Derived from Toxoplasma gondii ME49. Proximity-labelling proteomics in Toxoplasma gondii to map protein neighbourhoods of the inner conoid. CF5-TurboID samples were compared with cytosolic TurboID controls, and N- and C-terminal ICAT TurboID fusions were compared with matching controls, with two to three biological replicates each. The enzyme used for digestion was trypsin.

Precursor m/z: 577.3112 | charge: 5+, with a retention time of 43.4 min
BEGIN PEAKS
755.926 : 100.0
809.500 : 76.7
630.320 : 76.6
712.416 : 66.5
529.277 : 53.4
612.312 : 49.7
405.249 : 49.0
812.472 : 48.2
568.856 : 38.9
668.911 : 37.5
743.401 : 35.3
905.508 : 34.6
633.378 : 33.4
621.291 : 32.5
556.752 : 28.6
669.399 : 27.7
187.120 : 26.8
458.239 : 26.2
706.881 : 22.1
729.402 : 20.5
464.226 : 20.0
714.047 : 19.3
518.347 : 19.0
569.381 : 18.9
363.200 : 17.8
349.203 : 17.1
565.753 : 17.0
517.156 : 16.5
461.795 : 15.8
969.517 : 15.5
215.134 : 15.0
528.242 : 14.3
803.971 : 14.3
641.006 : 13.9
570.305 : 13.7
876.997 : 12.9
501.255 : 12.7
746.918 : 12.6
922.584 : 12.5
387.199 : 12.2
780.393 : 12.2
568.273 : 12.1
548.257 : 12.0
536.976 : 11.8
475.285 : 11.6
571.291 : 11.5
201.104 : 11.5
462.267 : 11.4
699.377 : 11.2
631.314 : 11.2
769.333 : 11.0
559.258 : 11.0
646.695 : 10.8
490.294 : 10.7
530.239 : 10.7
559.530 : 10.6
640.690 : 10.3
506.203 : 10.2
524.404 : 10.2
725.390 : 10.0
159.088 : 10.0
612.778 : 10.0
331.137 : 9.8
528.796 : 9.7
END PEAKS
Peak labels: 809.500 (y7), 405.249 (y7²⁺), 922.584 (y8), 461.795 (y8²⁺), 518.347 (y9²⁺), 568.856 (y10²⁺), 633.378 (y11²⁺), 668.911 (y12²⁺), 712.416 (y13²⁺), 475.285 (y13³⁺), 755.926 (y14²⁺), 812.472 (y15²⁺), 876.997 (y16²⁺), 905.508 (y17²⁺), 646.695 (y18³⁺), 714.047 (y20³⁺), 387.199 (b3), 458.239 (b4), 529.277 (b5), 630.320 (b6), 743.401 (b7), 746.918 (y14-H2O²⁺), 803.971 (y15-NH3²⁺), 612.312 (b6-H2O), 725.390 (b7-H2O), 363.200 (b7-H2O²⁺), 464.226 (b9-H2O²⁺), 621.291 (b12-H2O²⁺)
Best candidate: RTEAATLSDQGELSSAETLLPPSKRPK
Conf.: 99%
PTMs: none | Elemental formula: C122H208N36O44 | Calculated mass: 2881.5145 Da | Error: +1.8 ppm | From protein: AP2 domain transcription factor AP2XI-2 (AP2XI2, A0A125YJB8) | Position in protein: 1027-1053 | Observed mass: 2881.520 Da | Stretches of unproven order: R1-E3, S8-D9, P21-K27